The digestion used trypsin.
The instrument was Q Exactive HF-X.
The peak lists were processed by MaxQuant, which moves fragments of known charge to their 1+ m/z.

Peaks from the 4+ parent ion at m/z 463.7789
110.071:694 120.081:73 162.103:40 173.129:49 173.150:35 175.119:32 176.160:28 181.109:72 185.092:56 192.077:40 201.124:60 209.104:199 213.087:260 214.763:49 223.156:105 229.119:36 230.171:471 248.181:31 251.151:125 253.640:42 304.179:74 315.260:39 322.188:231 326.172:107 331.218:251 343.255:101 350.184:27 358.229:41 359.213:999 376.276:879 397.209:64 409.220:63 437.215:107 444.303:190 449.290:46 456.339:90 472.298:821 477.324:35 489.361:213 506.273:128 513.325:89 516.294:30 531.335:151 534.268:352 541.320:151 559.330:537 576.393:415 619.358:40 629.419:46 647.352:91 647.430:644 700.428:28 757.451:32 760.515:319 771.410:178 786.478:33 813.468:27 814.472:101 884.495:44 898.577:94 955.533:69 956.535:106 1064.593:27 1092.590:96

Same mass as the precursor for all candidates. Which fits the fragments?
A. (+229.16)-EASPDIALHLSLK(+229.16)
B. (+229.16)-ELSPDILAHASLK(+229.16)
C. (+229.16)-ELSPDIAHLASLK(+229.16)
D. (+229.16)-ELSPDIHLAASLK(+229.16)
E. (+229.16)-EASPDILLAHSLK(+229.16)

Answer: C ((+229.16)-ELSPDIAHLASLK(+229.16)). Count the b and y ions that match: 4 for A, 9 for B, 13 for C, 9 for D and 6 for E.

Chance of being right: 99%
Peak labels:
m/z 110.071: immonium H
m/z 173.129: int(LS-28)
m/z 181.109: int(AH-28)
m/z 185.092: int(SP)
m/z 201.124: int(LS)
m/z 209.104: int(AH)
m/z 213.087: int(PD)
m/z 223.156: int(HL-28)
m/z 229.119: int(DI)
m/z 230.171: whole tag
m/z 251.151: int(HL)
m/z 322.188: int(IAH)
m/z 326.172: int(PDI)
m/z 331.218: a1
m/z 359.213: b1
m/z 376.276: y1
m/z 397.209: int(PDIA)
m/z 409.220: int(HLAS)
m/z 437.215: int(DIAH)
m/z 444.303: a2
m/z 449.290: y6^2+
m/z 472.298: b2
m/z 489.361: y2
m/z 531.335: a3
m/z 534.268: int(PDIAH)
m/z 541.320: b3-18
m/z 559.330: b3
m/z 576.393: y3
m/z 629.419: y4-18
m/z 647.352: int(PDIAHL)
m/z 647.430: y4
m/z 760.515: y5
m/z 771.410: b5
m/z 884.495: b6
m/z 955.533: b7
m/z 1064.593: a8
m/z 1092.590: b8